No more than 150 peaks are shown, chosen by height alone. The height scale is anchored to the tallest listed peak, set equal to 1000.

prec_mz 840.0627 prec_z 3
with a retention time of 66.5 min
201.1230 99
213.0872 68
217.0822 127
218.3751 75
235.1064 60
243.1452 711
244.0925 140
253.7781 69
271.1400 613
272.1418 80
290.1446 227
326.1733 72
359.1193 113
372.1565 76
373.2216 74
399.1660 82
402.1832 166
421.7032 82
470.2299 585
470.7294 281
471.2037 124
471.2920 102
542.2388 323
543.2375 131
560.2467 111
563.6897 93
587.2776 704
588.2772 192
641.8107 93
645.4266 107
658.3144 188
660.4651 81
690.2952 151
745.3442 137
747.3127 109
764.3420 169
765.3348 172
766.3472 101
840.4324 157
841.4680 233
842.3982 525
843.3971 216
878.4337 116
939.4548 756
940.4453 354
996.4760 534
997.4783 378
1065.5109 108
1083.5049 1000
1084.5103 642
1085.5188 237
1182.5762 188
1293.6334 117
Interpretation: (+57.02)-NVMSAFGLTDDQVSGPPSAPAEDR, probability 0.70; or something unlisted, probability 0.30
Neutral mass: 2517.166 Da
Fragment matches: 290.14 y2, 587.28 y5, 658.31 y6, 745.34 y7, 842.40 y8, 421.70 y8^2, 939.45 y9, 470.23 y9^2, 996.48 y10, 1083.50 y11, 1182.58 y12, 271.14 b2, 402.18 b3, 560.25 b5, 764.34 b7, 1065.51 y11-H2O, 471.20 b4-H2O, 542.24 b5-H2O, 690.30 b6-NH3, 747.31 b7-NH3, 243.15 a2, 217.08 int. TD, 244.09 int. DQ, 359.12 int. DDQ, 272.14 b2 13C, 470.73 y9^2 13C, 543.24 b5-H2O 13C, 588.28 y5 13C, 843.40 y8 13C, 997.48 y10 13C, 1084.51 y11 13C, 1085.52 y11 13C2

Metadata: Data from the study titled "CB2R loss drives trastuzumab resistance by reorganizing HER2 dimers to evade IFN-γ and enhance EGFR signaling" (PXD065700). Taxonomy: Homo sapiens. The protease used was trypsin. MS/MS on Q Exactive, fragmentation by HCD.